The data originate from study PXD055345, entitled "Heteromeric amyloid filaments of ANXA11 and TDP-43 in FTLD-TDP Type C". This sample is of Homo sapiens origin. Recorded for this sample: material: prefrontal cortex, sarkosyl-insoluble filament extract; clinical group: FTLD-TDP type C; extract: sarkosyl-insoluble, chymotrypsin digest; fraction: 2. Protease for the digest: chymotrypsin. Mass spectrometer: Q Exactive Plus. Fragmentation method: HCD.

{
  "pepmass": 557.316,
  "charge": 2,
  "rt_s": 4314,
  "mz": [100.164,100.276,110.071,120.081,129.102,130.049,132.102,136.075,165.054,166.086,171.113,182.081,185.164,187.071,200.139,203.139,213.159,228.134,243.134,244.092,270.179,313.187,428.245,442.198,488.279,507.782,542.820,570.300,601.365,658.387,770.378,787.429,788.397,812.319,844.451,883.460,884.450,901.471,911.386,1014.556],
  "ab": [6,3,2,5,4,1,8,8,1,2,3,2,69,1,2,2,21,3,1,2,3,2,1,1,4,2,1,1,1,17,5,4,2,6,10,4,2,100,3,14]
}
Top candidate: VLGGEGLRAEL (firm)
PTMs: none; Formula: C48H84N14O16; Theoretical neutral mass: 1112.6190 Da; Cleavages seen: 8 of 10; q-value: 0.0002; Source protein: Chronophin (PDXP, Q96GD0); Location: 112-122
Peak identities:
  132.102 y1
  488.279 y4
  601.365 y5
  658.387 y6
  787.429 y7
  844.451 y8
  901.471 y9
  1014.556 y10
  507.782 y10^2+
  213.159 b2
  270.179 b3
  243.134 y2-H2O
  883.460 y9-H2O
  884.450 y9-NH3
  185.164 a2
  171.113 int LG
  187.071 int GE
  228.134 int LGG
  244.092 int GGE